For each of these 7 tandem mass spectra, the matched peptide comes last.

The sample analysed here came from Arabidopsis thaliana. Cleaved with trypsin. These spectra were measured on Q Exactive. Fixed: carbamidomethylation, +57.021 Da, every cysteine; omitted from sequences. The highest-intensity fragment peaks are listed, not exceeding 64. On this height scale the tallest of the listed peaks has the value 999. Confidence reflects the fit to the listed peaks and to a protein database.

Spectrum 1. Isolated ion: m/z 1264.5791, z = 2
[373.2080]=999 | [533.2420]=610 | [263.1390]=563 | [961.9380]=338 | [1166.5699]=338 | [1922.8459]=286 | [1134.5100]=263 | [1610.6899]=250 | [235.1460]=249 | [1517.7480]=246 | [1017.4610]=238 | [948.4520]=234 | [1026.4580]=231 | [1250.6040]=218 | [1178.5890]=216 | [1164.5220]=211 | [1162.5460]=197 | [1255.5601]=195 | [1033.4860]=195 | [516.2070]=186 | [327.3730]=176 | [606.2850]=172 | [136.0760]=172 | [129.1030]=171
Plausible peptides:
  YVVDEPSKDETTSESGSALCPEK | 90%
Elemental formula: C105H166N26O44S
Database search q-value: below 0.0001
Peaks accounted for:
[373.2080]=999 y3 | [533.2420]=610 y4 | [263.1390]=563 b2 | [961.9380]=338 y18^2+ | [1166.5699]=338 none | [1922.8459]=286 y18 | [1134.5100]=263 none | [1610.6899]=250 y15 | [235.1460]=249 a2 | [1517.7480]=246 none | [1017.4610]=238 y19-H2O^2+ | [948.4520]=234 y9 | [1026.4580]=231 y19^2+ | [1250.6040]=218 none | [1178.5890]=216 none | [1164.5220]=211 y11 | [1162.5460]=197 b10 | [1255.5601]=195 p-H2O^2+ | [1033.4860]=195 b9 | [516.2070]=186 y4-NH3 | [327.3730]=176 none | [606.2850]=172 b5 | [136.0760]=172 Imm-Y | [129.1030]=171 y1-H2O

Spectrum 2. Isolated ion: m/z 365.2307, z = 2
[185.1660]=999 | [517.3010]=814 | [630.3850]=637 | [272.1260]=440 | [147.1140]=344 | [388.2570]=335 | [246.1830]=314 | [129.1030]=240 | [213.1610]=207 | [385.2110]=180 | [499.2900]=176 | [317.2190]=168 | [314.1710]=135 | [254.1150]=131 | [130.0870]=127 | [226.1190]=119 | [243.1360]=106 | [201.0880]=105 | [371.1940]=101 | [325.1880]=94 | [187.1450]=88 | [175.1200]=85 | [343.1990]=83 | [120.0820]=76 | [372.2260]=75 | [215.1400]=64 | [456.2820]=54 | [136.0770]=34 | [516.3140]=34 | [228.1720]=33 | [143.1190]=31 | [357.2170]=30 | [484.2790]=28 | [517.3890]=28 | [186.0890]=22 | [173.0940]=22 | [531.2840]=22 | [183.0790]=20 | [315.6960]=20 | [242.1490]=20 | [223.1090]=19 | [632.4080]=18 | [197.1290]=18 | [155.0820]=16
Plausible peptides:
  VLEAAVK | 99%
Elemental formula: C33H60N8O10
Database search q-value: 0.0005
Peaks accounted for:
[185.1660]=999 a2 | [517.3010]=814 y5 | [630.3850]=637 y6 | [272.1260]=440 EAA internal | [147.1140]=344 y1 | [388.2570]=335 y4 | [246.1830]=314 y2 | [129.1030]=240 y1-H2O | [213.1610]=207 b2 | [385.2110]=180 LEAA internal | [499.2900]=176 y5-H2O | [317.2190]=168 y3 | [314.1710]=135 LEA internal | [254.1150]=131 EAA-H2O internal | [130.0870]=127 y1-NH3 | [226.1190]=119 none | [243.1360]=106 LE internal | [201.0880]=105 EA internal | [371.1940]=101 EAAV internal | [325.1880]=94 none | [187.1450]=88 none | [175.1200]=85 none | [343.1990]=83 none | [120.0820]=76 none | [372.2260]=75 none | [215.1400]=64 LE-CO internal | [456.2820]=54 a5 | [136.0770]=34 none | [516.3140]=34 none | [228.1720]=33 y2-H2O | [143.1190]=31 none | [357.2170]=30 none | [484.2790]=28 b5 | [517.3890]=28 none | [186.0890]=22 none | [173.0940]=22 EA-CO internal | [531.2840]=22 none | [183.0790]=20 EA-H2O internal | [315.6960]=20 y6^2+ | [242.1490]=20 AAV internal | [223.1090]=19 none | [632.4080]=18 none | [197.1290]=18 none | [155.0820]=16 none

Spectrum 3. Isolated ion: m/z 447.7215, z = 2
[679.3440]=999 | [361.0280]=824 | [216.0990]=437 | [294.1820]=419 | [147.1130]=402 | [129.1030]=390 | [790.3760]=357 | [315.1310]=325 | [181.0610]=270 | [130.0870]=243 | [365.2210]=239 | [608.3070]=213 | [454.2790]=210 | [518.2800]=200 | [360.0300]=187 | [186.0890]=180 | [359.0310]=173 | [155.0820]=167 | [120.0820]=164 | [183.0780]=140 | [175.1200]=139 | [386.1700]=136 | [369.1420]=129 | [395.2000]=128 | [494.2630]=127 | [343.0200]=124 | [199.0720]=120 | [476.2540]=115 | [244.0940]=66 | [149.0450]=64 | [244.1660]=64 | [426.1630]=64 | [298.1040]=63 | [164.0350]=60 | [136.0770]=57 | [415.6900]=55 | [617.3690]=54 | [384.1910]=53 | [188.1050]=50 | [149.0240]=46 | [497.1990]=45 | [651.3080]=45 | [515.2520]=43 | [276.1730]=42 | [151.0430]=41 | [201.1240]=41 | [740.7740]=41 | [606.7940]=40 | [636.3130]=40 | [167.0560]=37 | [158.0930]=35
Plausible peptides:
  SQANEAFK | 99%
Elemental formula: C38H59N11O14
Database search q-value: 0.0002
Peaks accounted for:
[679.3440]=999 y6 | [361.0280]=824 none | [216.0990]=437 b2 | [294.1820]=419 y2 | [147.1130]=402 y1 | [129.1030]=390 y1-H2O | [790.3760]=357 y7-NH3 | [315.1310]=325 ANE internal | [181.0610]=270 none | [130.0870]=243 y1-NH3 | [365.2210]=239 y3 | [608.3070]=213 y5 | [454.2790]=210 none | [518.2800]=200 none | [360.0300]=187 none | [186.0890]=180 AN internal | [359.0310]=173 none | [155.0820]=167 none | [120.0820]=164 Imm-F | [183.0780]=140 none | [175.1200]=139 none | [386.1700]=136 ANEA internal | [369.1420]=129 none | [395.2000]=128 y7-H2O^2+ | [494.2630]=127 y4 | [343.0200]=124 none | [199.0720]=120 b2-NH3 | [476.2540]=115 y4-H2O | [244.0940]=66 NE internal | [149.0450]=64 none | [244.1660]=64 none | [426.1630]=64 none | [298.1040]=63 none | [164.0350]=60 none | [136.0770]=57 none | [415.6900]=55 none | [617.3690]=54 none | [384.1910]=53 none | [188.1050]=50 a2 | [149.0240]=46 none | [497.1990]=45 none | [651.3080]=45 none | [515.2520]=43 none | [276.1730]=42 y2-H2O | [151.0430]=41 none | [201.1240]=41 none | [740.7740]=41 none | [606.7940]=40 none | [636.3130]=40 none | [167.0560]=37 none | [158.0930]=35 AN-CO internal

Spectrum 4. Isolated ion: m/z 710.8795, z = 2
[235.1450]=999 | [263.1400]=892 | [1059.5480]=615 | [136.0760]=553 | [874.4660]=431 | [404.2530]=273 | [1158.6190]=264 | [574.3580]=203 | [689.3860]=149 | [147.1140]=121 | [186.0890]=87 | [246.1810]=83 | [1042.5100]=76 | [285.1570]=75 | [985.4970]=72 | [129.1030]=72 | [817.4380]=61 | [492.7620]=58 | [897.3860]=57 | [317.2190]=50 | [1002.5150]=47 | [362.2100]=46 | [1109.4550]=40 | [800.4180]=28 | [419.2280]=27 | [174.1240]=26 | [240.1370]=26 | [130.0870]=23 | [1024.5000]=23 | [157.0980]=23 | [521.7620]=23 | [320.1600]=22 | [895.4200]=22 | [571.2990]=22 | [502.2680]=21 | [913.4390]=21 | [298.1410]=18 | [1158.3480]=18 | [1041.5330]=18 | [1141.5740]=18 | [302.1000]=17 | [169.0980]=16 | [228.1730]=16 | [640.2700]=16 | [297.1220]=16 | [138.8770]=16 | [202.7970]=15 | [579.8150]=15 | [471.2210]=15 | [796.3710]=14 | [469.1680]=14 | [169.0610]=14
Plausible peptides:
  VYVGQGQDGISAVK | 99%
Elemental formula: C62H101N17O21
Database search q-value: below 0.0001
Peaks accounted for:
[235.1450]=999 a2 | [263.1400]=892 b2 | [1059.5480]=615 y11 | [136.0760]=553 Imm-Y | [874.4660]=431 y9 | [404.2530]=273 y4 | [1158.6190]=264 y12 | [574.3580]=203 y6 | [689.3860]=149 y7 | [147.1140]=121 y1 | [186.0890]=87 GQ internal | [246.1810]=83 y2 | [1042.5100]=76 y11-NH3 | [285.1570]=75 VGQ internal | [985.4970]=72 y10-NH3 | [129.1030]=72 y1-H2O | [817.4380]=61 y8 | [492.7620]=58 y10-H2O^2+ | [897.3860]=57 none | [317.2190]=50 y3 | [1002.5150]=47 y10 | [362.2100]=46 b3 | [1109.4550]=40 none | [800.4180]=28 y8-NH3 | [419.2280]=27 b4 | [174.1240]=26 none | [240.1370]=26 none | [130.0870]=23 y1-NH3 | [1024.5000]=23 none | [157.0980]=23 VG internal | [521.7620]=23 y11-NH3^2+ | [320.1600]=22 YVG internal | [895.4200]=22 none | [571.2990]=22 y12-NH3^2+ | [502.2680]=21 none | [913.4390]=21 none | [298.1410]=18 none | [1158.3480]=18 none | [1041.5330]=18 y11-H2O | [1141.5740]=18 y12-NH3 | [302.1000]=17 none | [169.0980]=16 none | [228.1730]=16 y2-H2O | [640.2700]=16 none | [297.1220]=16 none | [138.8770]=16 none | [202.7970]=15 none | [579.8150]=15 y12^2+ | [471.2210]=15 none | [796.3710]=14 none | [469.1680]=14 none | [169.0610]=14 none

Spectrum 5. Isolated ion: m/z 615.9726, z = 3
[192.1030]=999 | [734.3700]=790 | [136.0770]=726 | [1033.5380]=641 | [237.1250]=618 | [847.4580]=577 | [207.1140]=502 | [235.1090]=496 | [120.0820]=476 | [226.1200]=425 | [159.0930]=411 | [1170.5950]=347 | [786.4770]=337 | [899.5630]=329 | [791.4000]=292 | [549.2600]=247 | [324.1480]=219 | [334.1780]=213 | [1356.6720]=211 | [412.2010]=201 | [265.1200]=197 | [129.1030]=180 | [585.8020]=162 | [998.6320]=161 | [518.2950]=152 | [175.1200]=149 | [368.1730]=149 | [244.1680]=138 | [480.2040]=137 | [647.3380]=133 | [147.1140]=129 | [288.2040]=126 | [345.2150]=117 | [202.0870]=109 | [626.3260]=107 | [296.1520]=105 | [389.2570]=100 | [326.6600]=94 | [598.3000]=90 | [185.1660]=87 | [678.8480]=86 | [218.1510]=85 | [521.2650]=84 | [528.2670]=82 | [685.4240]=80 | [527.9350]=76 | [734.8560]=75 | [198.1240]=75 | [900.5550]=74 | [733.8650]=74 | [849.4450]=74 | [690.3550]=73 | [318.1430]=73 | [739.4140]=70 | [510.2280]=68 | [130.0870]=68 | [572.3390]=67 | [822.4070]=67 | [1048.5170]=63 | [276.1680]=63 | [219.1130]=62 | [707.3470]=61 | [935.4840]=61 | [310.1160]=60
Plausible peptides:
  YTPQWHWLSEELTR | 99%
Elemental formula: C86H120N22O24
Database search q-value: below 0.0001
Peaks accounted for:
[192.1030]=999 none | [734.3700]=790 y6 | [136.0770]=726 Imm-Y | [1033.5380]=641 y8 | [237.1250]=618 a2 | [847.4580]=577 y7 | [207.1140]=502 none | [235.1090]=496 none | [120.0820]=476 none | [226.1200]=425 PQ internal | [159.0930]=411 Imm-W | [1170.5950]=347 y9 | [786.4770]=337 none | [899.5630]=329 none | [791.4000]=292 y12^2+ | [549.2600]=247 PQWH internal | [324.1480]=219 WH internal | [334.1780]=213 a3 | [1356.6720]=211 y10 | [412.2010]=201 PQW internal | [265.1200]=197 b2 | [129.1030]=180 none | [585.8020]=162 y9^2+ | [998.6320]=161 none | [518.2950]=152 y4 | [175.1200]=149 y1 | [368.1730]=149 none | [244.1680]=138 none | [480.2040]=137 none | [647.3380]=133 y5 | [147.1140]=129 none | [288.2040]=126 none | [345.2150]=117 none | [202.0870]=109 none | [626.3260]=107 none | [296.1520]=105 WH-CO internal | [389.2570]=100 y3 | [326.6600]=94 none | [598.3000]=90 none | [185.1660]=87 none | [678.8480]=86 y10^2+ | [218.1510]=85 none | [521.2650]=84 none | [528.2670]=82 y12^3+ isotope | [685.4240]=80 none | [527.9350]=76 y12^3+ | [734.8560]=75 none | [198.1240]=75 PQ-CO internal | [900.5550]=74 none | [733.8650]=74 y11-H2O^2+ | [849.4450]=74 none | [690.3550]=73 none | [318.1430]=73 none | [739.4140]=70 none | [510.2280]=68 WHW internal | [130.0870]=68 none | [572.3390]=67 none | [822.4070]=67 none | [1048.5170]=63 none | [276.1680]=63 y2 | [219.1130]=62 none | [707.3470]=61 none | [935.4840]=61 none | [310.1160]=60 none

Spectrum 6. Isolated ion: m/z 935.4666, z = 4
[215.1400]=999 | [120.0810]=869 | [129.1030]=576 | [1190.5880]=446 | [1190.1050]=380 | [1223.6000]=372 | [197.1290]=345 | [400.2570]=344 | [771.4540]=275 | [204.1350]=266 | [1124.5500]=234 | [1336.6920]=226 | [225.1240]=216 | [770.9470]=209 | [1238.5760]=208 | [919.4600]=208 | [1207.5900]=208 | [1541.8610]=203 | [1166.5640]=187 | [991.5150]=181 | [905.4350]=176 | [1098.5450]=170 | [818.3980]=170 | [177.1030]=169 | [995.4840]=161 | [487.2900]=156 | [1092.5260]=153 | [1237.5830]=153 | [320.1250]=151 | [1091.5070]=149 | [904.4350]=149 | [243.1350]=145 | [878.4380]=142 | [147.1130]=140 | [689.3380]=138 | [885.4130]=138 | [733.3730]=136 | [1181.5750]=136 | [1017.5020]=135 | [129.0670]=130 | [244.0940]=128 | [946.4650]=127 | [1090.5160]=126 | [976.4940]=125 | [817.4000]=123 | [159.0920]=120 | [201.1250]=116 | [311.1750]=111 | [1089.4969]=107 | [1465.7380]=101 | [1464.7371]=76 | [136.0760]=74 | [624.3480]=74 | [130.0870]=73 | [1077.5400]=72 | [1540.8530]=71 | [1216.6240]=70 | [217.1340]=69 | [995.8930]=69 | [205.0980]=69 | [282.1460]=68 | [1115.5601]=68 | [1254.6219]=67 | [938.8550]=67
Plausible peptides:
  EIGFDQNVESLKPEAMLSSAQQIVENQEHSPVGK | 90%
Elemental formula: C160H256N44O57S
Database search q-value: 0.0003
Peaks accounted for:
[215.1400]=999 a2 | [120.0810]=869 Imm-F | [129.1030]=576 y1-H2O | [1190.5880]=446 none | [1190.1050]=380 none | [1223.6000]=372 y11 | [197.1290]=345 PV internal | [400.2570]=344 y4 | [771.4540]=275 none | [204.1350]=266 y2 | [1124.5500]=234 none | [1336.6920]=226 y12 | [225.1240]=216 b2-H2O | [770.9470]=209 none | [1238.5760]=208 none | [919.4600]=208 y17^2+ | [1207.5900]=208 none | [1541.8610]=203 none | [1166.5640]=187 none | [991.5150]=181 none | [905.4350]=176 none | [1098.5450]=170 none | [818.3980]=170 none | [177.1030]=169 GF-CO internal | [995.4840]=161 none | [487.2900]=156 y5 | [1092.5260]=153 none | [1237.5830]=153 none | [320.1250]=151 GFD internal | [1091.5070]=149 none | [904.4350]=149 none | [243.1350]=145 b2 | [878.4380]=142 none | [147.1130]=140 y1 | [689.3380]=138 none | [885.4130]=138 b8-H2O | [733.3730]=136 none | [1181.5750]=136 y22-NH3^2+ | [1017.5020]=135 none | [129.0670]=130 none | [244.0940]=128 DQ internal | [946.4650]=127 none | [1090.5160]=126 none | [976.4940]=125 none | [817.4000]=123 none | [159.0920]=120 none | [201.1250]=116 SL internal | [311.1750]=111 none | [1089.4969]=107 none | [1465.7380]=101 y13 isotope | [1464.7371]=76 y13 | [136.0760]=74 none | [624.3480]=74 y6 | [130.0870]=73 y1-NH3 | [1077.5400]=72 none | [1540.8530]=71 none | [1216.6240]=70 none | [217.1340]=69 none | [995.8930]=69 none | [205.0980]=69 GF internal | [282.1460]=68 b3-H2O | [1115.5601]=68 none | [1254.6219]=67 none | [938.8550]=67 none

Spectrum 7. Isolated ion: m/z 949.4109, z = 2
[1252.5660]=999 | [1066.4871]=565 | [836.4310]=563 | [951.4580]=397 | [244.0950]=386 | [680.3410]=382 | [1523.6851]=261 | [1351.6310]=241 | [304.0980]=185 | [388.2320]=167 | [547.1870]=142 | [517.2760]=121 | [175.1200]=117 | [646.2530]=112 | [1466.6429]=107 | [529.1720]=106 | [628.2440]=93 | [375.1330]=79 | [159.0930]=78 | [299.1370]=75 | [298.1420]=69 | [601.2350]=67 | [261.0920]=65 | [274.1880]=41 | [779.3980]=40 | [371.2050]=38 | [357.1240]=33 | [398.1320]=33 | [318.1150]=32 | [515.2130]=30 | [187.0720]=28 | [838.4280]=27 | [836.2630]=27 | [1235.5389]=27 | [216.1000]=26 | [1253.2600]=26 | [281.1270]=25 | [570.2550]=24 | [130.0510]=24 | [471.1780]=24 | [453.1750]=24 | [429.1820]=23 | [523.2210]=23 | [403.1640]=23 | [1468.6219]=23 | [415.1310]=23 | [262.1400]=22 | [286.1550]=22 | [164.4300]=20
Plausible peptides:
  GGEMGDVWDDGVYENVR | 99%
Elemental formula: C80H116N22O30S
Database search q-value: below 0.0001
Peaks accounted for:
[1252.5660]=999 y10 | [1066.4871]=565 y9 | [836.4310]=563 y7 | [951.4580]=397 y8 | [244.0950]=386 b3 | [680.3410]=382 y5 | [1523.6851]=261 y13 | [1351.6310]=241 y11 | [304.0980]=185 MGD internal | [388.2320]=167 y3 | [547.1870]=142 b6 | [517.2760]=121 y4 | [175.1200]=117 y1 | [646.2530]=112 b7 | [1466.6429]=107 none | [529.1720]=106 b6-H2O | [628.2440]=93 b7-H2O | [375.1330]=79 b4 | [159.0930]=78 Imm-W | [299.1370]=75 none | [298.1420]=69 none | [601.2350]=67 none | [261.0920]=65 EM internal | [274.1880]=41 y2 | [779.3980]=40 none | [371.2050]=38 y3-NH3 | [357.1240]=33 b4-H2O | [398.1320]=33 none | [318.1150]=32 GEM internal | [515.2130]=30 none | [187.0720]=28 GE internal | [838.4280]=27 none | [836.2630]=27 none | [1235.5389]=27 y10-NH3 | [216.1000]=26 a3 | [1253.2600]=26 none | [281.1270]=25 none | [570.2550]=24 none | [130.0510]=24 none | [471.1780]=24 none | [453.1750]=24 none | [429.1820]=23 none | [523.2210]=23 none | [403.1640]=23 MGDV internal | [1468.6219]=23 none | [415.1310]=23 none | [262.1400]=22 none | [286.1550]=22 VW internal | [164.4300]=20 none